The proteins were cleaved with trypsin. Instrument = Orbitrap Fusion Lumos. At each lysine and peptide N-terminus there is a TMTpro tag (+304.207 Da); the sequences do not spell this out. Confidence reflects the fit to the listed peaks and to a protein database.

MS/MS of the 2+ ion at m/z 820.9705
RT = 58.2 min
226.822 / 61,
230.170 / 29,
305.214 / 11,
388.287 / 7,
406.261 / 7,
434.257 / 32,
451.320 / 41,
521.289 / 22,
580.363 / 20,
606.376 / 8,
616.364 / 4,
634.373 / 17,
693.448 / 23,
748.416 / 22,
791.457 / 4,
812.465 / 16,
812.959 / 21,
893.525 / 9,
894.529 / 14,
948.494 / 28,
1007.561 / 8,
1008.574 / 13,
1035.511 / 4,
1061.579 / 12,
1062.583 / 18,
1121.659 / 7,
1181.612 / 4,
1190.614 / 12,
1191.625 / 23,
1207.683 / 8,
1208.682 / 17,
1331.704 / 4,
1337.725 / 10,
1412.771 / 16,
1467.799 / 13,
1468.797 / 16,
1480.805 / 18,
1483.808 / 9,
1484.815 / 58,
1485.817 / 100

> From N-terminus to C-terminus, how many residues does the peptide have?
Residue count: 9.

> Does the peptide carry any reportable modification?
No, there is none to report.

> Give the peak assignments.
451.320 y(1), 580.363 y(2), 693.448 y(3), 893.525 y(5), 1007.561 y(6), 1207.683 y(8), 434.257 b(1), 521.289 b(2), 634.373 b(3), 748.416 b(4), 948.494 b(6), 1061.579 b(7), 1190.614 b(8), 616.364 b(3)-18, 406.261 a(1), 606.376 a(3), 812.465 parent-17(2+), 305.214 tag ion

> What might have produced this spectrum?
ESLNAELEK
Confidence: 0.99

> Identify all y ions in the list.
y1, y2, y3, y5, y6 and y8.

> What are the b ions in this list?
b1, b2, b3, b4, b6, b7 and b8.

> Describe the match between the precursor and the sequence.
The computed m/z is 820.9712; the error is therefore -0.8 ppm.

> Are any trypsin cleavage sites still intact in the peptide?
It has none.